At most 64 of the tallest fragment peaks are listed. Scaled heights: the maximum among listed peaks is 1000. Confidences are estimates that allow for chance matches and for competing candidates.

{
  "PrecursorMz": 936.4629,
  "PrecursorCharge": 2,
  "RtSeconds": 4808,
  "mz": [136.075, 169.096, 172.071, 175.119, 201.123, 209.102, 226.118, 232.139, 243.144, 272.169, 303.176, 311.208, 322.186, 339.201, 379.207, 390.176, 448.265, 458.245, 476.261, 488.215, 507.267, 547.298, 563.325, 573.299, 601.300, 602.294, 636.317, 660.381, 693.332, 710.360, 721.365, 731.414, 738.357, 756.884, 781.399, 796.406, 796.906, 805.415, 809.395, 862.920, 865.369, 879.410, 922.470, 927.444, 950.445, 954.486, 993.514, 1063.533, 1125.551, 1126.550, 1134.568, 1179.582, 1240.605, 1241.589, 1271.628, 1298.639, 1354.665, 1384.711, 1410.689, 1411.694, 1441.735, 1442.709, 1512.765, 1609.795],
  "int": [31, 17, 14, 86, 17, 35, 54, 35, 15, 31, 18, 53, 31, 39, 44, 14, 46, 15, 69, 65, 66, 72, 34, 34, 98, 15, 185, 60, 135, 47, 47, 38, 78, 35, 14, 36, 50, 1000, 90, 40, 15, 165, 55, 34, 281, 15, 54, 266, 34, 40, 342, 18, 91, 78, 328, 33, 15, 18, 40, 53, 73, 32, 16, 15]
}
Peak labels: 175.119 -> y1 | 322.186 -> y2 | 379.207 -> y3 | 507.267 -> y4 | 636.317 -> y5 | 693.332 -> y6 | 879.410 -> y7 | 950.445 -> y8 | 1063.533 -> y9 | 1134.568 -> y10 | 1271.628 -> y11 | 1384.711 -> y12 | 1441.735 -> y13 | 721.365 -> y13++ | 1512.765 -> y14 | 756.884 -> y14++ | 805.415 -> y15++ | 862.920 -> y16++ | 488.215 -> b5 | 601.300 -> b6 | 738.357 -> b7 | 809.395 -> b8 | 922.470 -> b9 | 993.514 -> b10 | 1179.582 -> b11 | 796.406 -> y15-H2O++ | 796.906 -> y15-NH3++ | 573.299 -> a6 | 710.360 -> a7 | 781.399 -> a8 | 927.444 -> precursor-H2O++ | 169.096 -> internal PA | 209.102 -> internal HA | 226.118 -> internal PAG | 339.201 -> internal PAGL | 476.261 -> internal PAGLH | 547.298 -> internal PAGLHA
First choice: FDPAGLHALAWGEQGFR
Chance of being right: 99%
Molecular formula: C87H122N24O23
Calculated monoisotopic mass: 1870.9115 Da
Backbone bonds with an ion: 16 of 16
Source protein: TRAP dicarboxylate transporter, DctP subunit (Pden_4715, A1BB82)
Location: 127-143
Species: Paracoccus denitrificans
Order not fixed by the main ion series: none

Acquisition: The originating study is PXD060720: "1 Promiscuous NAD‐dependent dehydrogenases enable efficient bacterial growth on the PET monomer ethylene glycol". Sample organism: Paracoccus denitrificans SD1. The protein sample was treated with trypsin for digestion. Instrument used: Orbitrap Exploris 480. Fragmentation used: HCD.